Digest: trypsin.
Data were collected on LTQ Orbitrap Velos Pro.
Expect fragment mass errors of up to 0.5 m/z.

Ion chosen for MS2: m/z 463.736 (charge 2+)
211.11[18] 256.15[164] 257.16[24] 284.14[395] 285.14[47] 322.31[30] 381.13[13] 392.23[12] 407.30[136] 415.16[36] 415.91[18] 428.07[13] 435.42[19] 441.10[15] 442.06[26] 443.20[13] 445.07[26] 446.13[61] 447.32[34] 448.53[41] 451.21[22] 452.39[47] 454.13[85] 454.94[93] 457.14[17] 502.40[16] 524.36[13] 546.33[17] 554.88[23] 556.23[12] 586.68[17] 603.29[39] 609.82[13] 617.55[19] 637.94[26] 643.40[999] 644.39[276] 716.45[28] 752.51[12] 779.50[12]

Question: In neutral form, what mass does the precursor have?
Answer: The m/z less the proton mass (1.00728), all multiplied by 2, is 925.457 Da.

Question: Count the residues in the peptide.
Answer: 7 residues.

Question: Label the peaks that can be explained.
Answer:
643.40 → y_5
322.31 → y_5^2+
415.16 → y_6^2+ +W
284.14 → b_2 +PW
256.15 → a_2
454.94 → p-18^2+
644.39 → y_5 isotope

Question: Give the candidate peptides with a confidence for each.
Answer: {"PWPYAHR": "high, 85%"}